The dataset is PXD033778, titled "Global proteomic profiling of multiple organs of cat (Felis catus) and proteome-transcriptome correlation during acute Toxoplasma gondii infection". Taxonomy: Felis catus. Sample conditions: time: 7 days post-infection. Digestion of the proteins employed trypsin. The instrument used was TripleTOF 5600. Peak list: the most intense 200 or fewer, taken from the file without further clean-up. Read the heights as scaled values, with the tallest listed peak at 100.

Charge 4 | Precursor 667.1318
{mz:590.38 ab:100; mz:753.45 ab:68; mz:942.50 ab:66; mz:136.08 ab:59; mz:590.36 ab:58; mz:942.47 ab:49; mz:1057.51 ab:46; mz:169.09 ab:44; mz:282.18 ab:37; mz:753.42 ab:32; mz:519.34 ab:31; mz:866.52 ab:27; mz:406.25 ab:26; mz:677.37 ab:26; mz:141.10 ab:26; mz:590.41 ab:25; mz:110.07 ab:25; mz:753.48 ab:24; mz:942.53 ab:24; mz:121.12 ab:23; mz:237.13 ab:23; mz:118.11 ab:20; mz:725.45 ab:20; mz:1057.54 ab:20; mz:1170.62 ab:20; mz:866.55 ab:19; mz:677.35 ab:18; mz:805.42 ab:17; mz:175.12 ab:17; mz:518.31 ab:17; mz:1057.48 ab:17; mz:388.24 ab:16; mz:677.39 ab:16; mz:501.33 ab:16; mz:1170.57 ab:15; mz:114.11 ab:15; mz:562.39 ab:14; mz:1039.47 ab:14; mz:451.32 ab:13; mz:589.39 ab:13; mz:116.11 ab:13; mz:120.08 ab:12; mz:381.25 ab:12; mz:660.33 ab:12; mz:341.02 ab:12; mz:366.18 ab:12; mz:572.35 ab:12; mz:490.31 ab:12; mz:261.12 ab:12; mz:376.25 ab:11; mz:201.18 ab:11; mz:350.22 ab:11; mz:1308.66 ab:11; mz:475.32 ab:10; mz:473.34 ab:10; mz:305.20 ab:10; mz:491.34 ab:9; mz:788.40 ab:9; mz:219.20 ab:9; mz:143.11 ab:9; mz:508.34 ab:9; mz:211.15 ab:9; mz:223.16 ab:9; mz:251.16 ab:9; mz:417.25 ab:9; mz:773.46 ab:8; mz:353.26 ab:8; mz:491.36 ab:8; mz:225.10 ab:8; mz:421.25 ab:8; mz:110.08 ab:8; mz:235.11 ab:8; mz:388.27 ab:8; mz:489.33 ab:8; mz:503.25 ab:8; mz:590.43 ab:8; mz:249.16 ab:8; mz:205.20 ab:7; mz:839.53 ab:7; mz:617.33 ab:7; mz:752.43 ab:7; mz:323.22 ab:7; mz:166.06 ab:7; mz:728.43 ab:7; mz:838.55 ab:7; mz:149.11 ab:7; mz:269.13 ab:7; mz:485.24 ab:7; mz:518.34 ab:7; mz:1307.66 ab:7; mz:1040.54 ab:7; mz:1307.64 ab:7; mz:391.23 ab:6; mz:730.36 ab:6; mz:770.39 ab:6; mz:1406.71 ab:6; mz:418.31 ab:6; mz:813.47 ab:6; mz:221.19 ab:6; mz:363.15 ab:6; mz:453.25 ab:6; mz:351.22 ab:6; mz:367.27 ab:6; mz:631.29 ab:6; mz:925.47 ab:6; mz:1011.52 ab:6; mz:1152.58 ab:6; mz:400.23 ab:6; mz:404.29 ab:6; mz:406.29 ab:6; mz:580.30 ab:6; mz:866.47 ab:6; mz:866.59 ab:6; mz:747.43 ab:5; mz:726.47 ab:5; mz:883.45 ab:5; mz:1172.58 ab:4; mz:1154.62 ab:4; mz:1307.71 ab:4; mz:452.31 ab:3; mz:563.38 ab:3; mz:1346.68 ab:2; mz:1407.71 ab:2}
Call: (+304.21)-TLAYLLPAIVHINHQPYLER, probability 0.90
Formula: C118[13C]7H197N32[15N]O31; Precursor mass error: -2.9 ppm; Backbone bonds with an ion: 10 of 19; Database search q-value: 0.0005; From protein: RNA helicase (DDX17, A0ABI7YED6); Position in protein: 222-241; Measured neutral mass: 2664.498 Da
Peak labels: y_1 175.12 | y_3 417.25 | y_4 580.30 | y_5 677.35 | y_6 805.42 | y_7 942.47 | b_2 519.34 | b_3 590.38 | b_4 753.45 | b_5 866.52 | y_5-NH3 660.33 | y_6-NH3 788.40 | y_9-NH3 1152.58 | b_2-H2O 501.33 | a_3 562.39 | a_4 725.45 | int(LPA) 282.18 | int(IVH) 350.22 | int(PAIV) 381.25 | int(AIVH) 421.25 | imm H 110.07 | imm Y 136.08 | tag reporter 114.11 | tag reporter 116.11 | tag reporter 118.11 | tag reporter 121.12 | int(IVH) isotope 351.22